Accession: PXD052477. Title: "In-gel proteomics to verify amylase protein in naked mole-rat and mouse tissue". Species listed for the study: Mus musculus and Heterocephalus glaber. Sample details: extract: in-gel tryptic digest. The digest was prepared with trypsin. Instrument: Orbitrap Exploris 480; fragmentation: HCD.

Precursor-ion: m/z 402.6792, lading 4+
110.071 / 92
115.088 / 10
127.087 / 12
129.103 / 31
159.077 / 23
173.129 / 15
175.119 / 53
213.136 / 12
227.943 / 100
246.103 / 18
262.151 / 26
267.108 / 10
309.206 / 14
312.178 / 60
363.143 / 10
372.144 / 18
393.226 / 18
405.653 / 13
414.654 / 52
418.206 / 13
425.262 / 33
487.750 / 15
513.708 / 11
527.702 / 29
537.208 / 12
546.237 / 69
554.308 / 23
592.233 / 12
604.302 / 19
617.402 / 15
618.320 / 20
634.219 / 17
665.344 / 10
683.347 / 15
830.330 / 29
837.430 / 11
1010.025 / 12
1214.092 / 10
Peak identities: 175.119 y1 +R | 312.178 y2 +H | 425.262 y3 +L | 213.136 y3^2 | 554.308 y4 +E | 683.347 y5 +E | 837.430 y7 +GP | 487.750 y8^2 +H | 267.108 b2 +HE | 634.219 b5 +DHD | 414.654 b7^2 +HG | 527.702 b9^2 +PE | 592.233 b10^2 +E | 665.344 y5-H2O | 405.653 b7-H2O^2 | 110.071 imm H
Matches:
- HEDHDHGPEELHR (prob. 99%)
Theoretical neutral mass: 1606.6873 Da | Share of listed intensity explained: 48% | Backbone bonds with an ion: 9 of 12 | Taxon: Mus musculus | Specificity: one end was not made by the enzyme | Order not fixed by the main ion series: H1-E2, D3-D5